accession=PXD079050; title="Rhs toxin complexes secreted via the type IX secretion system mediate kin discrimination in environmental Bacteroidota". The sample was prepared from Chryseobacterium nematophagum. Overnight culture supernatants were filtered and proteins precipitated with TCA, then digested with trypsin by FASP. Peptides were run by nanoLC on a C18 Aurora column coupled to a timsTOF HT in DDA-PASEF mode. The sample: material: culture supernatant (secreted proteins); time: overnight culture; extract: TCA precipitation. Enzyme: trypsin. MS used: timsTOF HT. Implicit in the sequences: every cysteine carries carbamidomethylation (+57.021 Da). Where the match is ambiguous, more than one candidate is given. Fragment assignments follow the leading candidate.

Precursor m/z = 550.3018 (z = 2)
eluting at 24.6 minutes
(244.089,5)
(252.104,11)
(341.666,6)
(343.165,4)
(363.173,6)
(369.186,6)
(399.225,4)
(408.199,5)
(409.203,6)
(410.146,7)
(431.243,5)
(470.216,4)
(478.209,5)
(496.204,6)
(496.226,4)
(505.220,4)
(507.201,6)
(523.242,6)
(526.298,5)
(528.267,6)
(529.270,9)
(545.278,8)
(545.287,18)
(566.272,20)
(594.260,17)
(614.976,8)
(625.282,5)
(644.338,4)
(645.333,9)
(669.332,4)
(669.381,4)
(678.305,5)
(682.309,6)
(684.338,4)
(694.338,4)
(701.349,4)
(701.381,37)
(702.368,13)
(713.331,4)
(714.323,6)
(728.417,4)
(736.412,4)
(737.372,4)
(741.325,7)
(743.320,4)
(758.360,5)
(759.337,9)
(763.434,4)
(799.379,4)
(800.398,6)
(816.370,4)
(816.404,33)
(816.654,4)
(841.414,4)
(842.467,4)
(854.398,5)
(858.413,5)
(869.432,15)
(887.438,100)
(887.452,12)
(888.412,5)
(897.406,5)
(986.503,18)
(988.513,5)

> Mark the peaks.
{"y3 +HFK": 431.243, "y4 +N": 545.287, "y6 +GV": 701.381, "y7 +D": 816.404, "y8 +A": 887.438, "y9 +V": 986.503, "b4": 399.225, "y4-NH3": 528.267, "y6-NH3": 684.338, "y7-NH3": 799.379, "y8-H2O": 869.432, "VADG internal": 343.165, "GVNH internal": 408.199}

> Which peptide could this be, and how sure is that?
IVADGVNHFK
Confidence: 99%

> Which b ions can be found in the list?
b4.

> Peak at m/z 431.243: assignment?
Ion: y3. m/z: 431.243. Corresponds to the last 3 residues (HFK), charge 1+.